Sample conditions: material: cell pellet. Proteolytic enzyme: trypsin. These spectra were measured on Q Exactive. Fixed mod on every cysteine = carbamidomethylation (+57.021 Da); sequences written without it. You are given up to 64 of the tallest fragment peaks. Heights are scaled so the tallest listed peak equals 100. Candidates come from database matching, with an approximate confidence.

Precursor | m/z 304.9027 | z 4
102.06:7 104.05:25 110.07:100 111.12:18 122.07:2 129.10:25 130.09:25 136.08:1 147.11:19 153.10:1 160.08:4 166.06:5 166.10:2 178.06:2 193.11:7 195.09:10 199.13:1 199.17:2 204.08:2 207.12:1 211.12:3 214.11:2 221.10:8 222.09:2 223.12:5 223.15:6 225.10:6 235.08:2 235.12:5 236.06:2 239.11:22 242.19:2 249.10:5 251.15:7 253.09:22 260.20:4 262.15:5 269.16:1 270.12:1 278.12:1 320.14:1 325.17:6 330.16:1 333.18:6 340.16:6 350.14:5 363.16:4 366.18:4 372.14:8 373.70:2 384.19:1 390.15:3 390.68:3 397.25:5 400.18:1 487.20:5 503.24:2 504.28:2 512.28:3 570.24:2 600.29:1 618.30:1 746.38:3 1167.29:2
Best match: MTHTPHDHLK
Chance of being right: 99%
Precursor mass error: -0.1 ppm | Intensity explained: 73%
Peak annotations:
104.05	immonium M
110.07	immonium H
129.10	y1-H2O
130.09	y1-NH3
147.11	y1
199.13	y3 2+
207.12	internal PH-CO
211.12	internal TH-CO
221.10	internal TH-H2O
223.15	internal HL-CO
225.10	internal HD-CO
235.12	internal PH
239.11	internal TH
242.19	y2-H2O
251.15	internal HL
253.09	internal HD
260.20	y2
325.17	y5 2+
340.16	internal THT
350.14	internal PHD
366.18	internal DHL
373.70	y6 2+
390.15	internal HDH
397.25	y3
487.20	internal PHDH
503.24	internal HDHL
512.28	y4
600.29	internal PHDHL
746.38	y6